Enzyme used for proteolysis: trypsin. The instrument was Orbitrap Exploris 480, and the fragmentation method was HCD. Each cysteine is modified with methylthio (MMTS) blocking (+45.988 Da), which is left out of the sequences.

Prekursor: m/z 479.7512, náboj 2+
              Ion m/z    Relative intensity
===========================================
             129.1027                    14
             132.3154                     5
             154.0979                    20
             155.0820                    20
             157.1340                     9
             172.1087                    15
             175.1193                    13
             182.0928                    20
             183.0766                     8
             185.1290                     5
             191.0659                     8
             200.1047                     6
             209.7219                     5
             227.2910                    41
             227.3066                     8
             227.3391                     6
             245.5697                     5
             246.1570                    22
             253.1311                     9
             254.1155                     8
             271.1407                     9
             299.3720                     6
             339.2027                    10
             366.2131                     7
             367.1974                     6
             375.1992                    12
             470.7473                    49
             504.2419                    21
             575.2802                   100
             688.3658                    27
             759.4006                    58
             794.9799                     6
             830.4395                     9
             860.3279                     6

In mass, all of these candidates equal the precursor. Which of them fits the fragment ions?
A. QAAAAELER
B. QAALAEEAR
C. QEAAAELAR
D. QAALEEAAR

It is B, QAALAEEAR. Matched b and y ions: 6 for A, 10 for B, 3 for C and 8 for D.

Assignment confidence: 0.99
Labelled peaks: 157.1340 [internal AL-CO]; 172.1087 [a2]; 175.1193 [y1]; 182.0928 [b2-H2O]; 183.0766 [b2-NH3]; 185.1290 [internal AL]; 200.1047 [b2]; 246.1570 [y2]; 253.1311 [b3-H2O]; 254.1155 [b3-NH3]; 271.1407 [b3]; 366.2131 [b4-H2O]; 367.1974 [b4-NH3]; 375.1992 [y3]; 470.7473 [p-H2O++]; 504.2419 [y4]; 575.2802 [y5]; 688.3658 [y6]; 759.4006 [y7]; 830.4395 [y8]